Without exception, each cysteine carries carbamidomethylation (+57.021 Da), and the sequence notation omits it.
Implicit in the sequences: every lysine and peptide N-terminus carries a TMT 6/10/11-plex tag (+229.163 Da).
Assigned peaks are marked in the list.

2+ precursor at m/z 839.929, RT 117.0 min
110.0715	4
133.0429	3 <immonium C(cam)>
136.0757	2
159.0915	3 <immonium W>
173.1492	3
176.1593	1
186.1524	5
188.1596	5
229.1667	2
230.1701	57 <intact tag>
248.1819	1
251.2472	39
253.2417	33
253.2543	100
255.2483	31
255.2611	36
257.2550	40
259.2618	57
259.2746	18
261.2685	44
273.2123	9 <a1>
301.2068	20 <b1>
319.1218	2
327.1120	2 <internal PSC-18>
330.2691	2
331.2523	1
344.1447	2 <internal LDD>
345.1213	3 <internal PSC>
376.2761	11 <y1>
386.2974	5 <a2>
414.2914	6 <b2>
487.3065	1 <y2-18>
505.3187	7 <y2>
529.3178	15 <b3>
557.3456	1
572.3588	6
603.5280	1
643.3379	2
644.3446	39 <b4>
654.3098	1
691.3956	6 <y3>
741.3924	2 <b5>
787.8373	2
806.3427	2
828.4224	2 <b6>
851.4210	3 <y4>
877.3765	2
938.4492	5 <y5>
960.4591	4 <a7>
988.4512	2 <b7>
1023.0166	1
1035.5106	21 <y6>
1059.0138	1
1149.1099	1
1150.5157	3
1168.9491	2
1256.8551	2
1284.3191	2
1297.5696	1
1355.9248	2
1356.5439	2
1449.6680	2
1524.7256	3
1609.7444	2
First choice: ALDDPSCWEK (confident, 99%)
Mods: only the fixed ones
Molecular formula: C68[13C]8H117N15[15N]2O23S
Calculated monoisotopic mass: 1677.8438 Da
Share of listed intensity explained: 33%
Bond coverage: 9 of 9
From protein: Coatomer subunit alpha (MGAL_10B085042, A0A8B6EAM9)
Observed mass: 1677.843 Da

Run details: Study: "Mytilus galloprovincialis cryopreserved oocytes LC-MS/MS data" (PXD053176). Sample: Mytilus galloprovincialis. The study tests how two cryoprotectants, dimethyl sulfoxide and ethylene glycol, affect Mediterranean mussel oocytes, either alone with flash freezing or followed by monitored slow freezing, against seawater controls. Oocytes from four females were split into five treatments. The 20 samples were TMT-labelled and pooled, so each run holds a mix of conditions. Recorded for this sample: material: oocytes; multiplexed conditions: seawater control, DMSO 1.5 M, ethylene glycol 1.5 M, each cryoprotectant with flash freezing or monitored slow freezing; fraction: 4. Digested with trypsin. The instrument in this experiment was LTQ Orbitrap Elite.